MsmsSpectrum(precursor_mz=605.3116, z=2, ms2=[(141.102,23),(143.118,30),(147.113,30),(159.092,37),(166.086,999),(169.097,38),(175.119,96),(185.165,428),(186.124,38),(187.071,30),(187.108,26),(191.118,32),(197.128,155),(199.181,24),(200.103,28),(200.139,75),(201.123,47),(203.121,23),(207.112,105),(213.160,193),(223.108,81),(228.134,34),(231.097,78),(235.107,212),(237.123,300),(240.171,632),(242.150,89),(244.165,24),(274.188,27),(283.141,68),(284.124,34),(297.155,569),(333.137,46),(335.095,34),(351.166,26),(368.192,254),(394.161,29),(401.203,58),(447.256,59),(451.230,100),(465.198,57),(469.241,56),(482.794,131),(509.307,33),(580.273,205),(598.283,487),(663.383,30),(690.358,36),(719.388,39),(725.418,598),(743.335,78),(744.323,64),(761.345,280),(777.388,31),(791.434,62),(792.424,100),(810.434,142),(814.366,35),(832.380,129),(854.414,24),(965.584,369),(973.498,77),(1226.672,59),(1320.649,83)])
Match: VLPAQATEYAF
Assignment confidence: 99%
Chemical formula: C57H84N12O17
Cleavages seen: 5 of 10
Protein: Staphylococcal nuclease domain-containing protein 1 (Snd1, Q78PY7)
Location: 788-798
Species: Mus musculus
Order taken from the database: V1-L2, P3-Q5, A6-E8
Annotated peaks:
  166.086 y1
  185.165 a2
  213.160 b2
  237.123 y2
  297.155 internal-PAQ
  368.192 internal-PAQA
  394.161 internal-TEY
  465.198 internal-ATEY
  469.241 internal-PAQAT
  509.307 b5
  598.283 internal-PAQATE
  663.383 b7-H2O
  792.424 b8-H2O
  810.434 b8
  973.498 b9

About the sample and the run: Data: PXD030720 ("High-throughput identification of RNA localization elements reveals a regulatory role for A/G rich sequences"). This sample is of Mus musculus origin. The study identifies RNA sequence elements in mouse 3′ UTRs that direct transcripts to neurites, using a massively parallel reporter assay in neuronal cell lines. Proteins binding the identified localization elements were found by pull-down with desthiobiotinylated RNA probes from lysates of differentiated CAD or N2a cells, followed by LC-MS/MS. Sample conditions: material: RNA pull-down eluate from differentiated neuronal cell lysate; extract: desthiobiotinylated RNA affinity purification. For digestion, trypsin was used. Instrument | Q Exactive HF. Fragment m/z values are singly charged equivalents where a charge could be assigned, and as recorded otherwise.